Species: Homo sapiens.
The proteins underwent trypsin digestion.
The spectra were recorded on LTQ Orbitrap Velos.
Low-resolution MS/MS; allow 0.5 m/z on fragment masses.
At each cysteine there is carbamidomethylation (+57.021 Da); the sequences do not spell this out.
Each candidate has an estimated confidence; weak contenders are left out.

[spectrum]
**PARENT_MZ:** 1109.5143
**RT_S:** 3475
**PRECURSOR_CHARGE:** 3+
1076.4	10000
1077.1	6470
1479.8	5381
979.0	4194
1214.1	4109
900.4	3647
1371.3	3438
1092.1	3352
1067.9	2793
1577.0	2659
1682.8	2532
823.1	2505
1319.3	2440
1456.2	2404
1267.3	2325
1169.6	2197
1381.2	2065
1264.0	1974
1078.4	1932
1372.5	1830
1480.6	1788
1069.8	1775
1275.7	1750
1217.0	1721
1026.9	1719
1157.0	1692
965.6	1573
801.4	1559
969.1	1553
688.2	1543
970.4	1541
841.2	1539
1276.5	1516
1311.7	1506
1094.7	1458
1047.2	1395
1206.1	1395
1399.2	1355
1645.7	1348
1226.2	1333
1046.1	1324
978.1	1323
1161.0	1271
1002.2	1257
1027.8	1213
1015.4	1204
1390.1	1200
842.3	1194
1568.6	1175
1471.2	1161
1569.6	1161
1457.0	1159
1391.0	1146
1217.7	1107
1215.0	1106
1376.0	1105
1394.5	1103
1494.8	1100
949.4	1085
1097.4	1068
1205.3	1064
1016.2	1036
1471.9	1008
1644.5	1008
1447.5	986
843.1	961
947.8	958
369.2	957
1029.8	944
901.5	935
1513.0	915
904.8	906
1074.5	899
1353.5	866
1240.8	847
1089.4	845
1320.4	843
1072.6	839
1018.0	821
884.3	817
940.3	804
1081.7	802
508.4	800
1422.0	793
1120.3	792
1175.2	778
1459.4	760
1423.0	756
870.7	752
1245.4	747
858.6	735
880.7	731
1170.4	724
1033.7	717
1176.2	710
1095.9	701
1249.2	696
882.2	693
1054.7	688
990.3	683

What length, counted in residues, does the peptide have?
It has 30 residues.

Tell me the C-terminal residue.
R = arginine.

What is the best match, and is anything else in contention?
{"STNLNCSVIADVRHDGSEPCVDVLFGDGHR": "99%"}

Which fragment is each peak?
- 369.2: y3
- 508.4: y9++
- 688.2: y6
- 801.4: y7
- 823.1: y15++
- 870.7: b16++
- 900.4: y8
- 901.5: y8 isotope
- 1015.4: y9
- 1018.0: b19-H2O++ or y18-H2O++
- 1026.9: y18++ or b19++
- 1076.4: y19++
- 1169.6: y21++
- 1214.1: b22++
- 1226.2: y22++
- 1275.7: y23++
- 1319.3: y24++
- 1353.5: y12-H2O
- 1371.3: y12
- 1399.2: y25++
- 1422.0: b26++
- 1456.2: y26++
- 1479.8: b27++
- 1513.0: y27++
- 1577.0: b29++
- 1644.5: y15
- 1682.8: b15

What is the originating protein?
Large ribosomal subunit protein mL53 (MRPL53, Q96EL3), residues 44 to 73.

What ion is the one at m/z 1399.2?
The peak at m/z 1399.2 belongs to y25++, i.e. the last 25 residues (CSVIADVRHDGSEPCVDVLFGDGHR), charge 2+.

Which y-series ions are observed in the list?
y3, y6, y7, y8, y9, y12, y15, y19, y21, y22, y23, y24, y25, y26 and y27.